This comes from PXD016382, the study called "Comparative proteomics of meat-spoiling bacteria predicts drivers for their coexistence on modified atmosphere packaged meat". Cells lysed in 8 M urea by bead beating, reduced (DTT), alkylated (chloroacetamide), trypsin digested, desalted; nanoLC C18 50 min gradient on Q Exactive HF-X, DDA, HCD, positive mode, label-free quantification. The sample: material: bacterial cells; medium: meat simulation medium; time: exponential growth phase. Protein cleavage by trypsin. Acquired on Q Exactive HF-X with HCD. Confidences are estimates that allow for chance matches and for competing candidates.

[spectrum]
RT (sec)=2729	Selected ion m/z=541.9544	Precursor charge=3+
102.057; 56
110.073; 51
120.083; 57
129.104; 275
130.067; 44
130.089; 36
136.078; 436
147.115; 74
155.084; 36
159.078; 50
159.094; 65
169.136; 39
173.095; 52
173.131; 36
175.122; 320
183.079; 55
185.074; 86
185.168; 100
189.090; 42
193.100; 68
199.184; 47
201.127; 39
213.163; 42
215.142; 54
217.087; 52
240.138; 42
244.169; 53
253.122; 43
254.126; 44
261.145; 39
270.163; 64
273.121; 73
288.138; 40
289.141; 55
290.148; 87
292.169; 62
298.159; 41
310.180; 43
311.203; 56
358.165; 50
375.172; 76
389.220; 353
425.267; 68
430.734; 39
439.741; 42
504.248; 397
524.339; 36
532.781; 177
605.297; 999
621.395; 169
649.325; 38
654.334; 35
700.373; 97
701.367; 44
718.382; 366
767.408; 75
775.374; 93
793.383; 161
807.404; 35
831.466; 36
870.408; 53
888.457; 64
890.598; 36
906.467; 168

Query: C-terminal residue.
Arginine (R)

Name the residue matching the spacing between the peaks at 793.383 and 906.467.
The two peaks differ by 113.084; this matches leucine or isoleucine (L/I), residue mass 113.084.

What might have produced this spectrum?
YKEEVGSLLTDVDR
How sure: 98%

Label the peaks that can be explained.
y1 at 175.122, y2 at 290.148, y3 at 389.220, y4 at 504.248, y5 at 605.297, y6 at 718.382, y7 at 831.466, b2 at 292.169, b5 at 649.325, b7 at 793.383, b8 at 906.467, y2-NH3 at 273.121, y6-H2O at 700.373, b7-H2O at 775.374, b8-H2O at 888.457, internal-SL-CO at 173.131, internal-TD-CO at 189.090, internal-SL at 201.127, internal-LT at 215.142, internal-TD at 217.087, internal-EEV at 358.165, Imm-E at 102.057, Imm-Y at 136.078

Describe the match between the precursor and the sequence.
theoretical_mz=541.9457; error=+16.1 ppm.

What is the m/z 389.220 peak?
m/z 389.220 is labelled y3, which refers to the last 3 residues (VDR), charge 1+.

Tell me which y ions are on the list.
y1, y2, y3, y4, y5, y6 and y7.

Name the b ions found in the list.
b2, b5, b7 and b8.